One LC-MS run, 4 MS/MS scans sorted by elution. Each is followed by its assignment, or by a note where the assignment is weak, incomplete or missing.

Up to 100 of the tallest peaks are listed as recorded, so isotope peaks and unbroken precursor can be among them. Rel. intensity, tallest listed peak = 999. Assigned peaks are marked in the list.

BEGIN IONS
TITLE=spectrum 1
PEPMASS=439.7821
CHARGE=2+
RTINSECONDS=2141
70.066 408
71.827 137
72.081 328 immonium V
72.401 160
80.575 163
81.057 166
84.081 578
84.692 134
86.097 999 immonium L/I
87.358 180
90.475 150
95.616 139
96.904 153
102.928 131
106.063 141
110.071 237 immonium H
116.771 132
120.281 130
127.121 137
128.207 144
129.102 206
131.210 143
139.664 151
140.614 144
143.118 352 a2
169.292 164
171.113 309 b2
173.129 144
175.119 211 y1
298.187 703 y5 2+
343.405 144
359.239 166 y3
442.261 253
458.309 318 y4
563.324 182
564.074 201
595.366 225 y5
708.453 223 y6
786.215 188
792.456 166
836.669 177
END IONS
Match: AVLHVALR - fair

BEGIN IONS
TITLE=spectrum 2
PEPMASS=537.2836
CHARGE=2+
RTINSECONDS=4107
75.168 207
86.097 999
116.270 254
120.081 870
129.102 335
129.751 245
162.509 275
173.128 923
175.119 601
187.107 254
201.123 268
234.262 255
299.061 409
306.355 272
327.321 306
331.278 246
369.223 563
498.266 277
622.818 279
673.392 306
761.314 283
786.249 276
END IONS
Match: unidentified

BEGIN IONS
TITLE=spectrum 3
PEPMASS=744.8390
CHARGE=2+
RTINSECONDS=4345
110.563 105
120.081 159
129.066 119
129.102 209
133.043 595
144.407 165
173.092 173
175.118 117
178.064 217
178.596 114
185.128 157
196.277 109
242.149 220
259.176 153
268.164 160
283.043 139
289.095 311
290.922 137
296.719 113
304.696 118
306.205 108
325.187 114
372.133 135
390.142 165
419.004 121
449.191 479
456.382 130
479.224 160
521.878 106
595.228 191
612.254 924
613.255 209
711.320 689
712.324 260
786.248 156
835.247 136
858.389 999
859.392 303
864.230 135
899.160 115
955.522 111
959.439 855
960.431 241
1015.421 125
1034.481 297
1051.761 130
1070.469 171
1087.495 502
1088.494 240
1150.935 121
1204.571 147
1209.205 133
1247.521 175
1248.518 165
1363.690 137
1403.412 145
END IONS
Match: no peptide assigned

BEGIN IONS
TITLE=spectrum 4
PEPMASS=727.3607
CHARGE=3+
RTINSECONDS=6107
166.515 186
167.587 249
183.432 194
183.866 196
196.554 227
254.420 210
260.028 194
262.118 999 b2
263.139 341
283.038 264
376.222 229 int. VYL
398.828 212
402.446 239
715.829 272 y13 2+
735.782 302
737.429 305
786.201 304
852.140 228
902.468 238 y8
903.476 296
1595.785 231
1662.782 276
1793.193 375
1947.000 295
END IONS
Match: FNVYLLPDSDNPHAIYSSK - tentative

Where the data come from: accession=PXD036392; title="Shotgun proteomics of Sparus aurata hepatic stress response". Sample from Sparus aurata. Digest: trypsin. MS used: Q Exactive.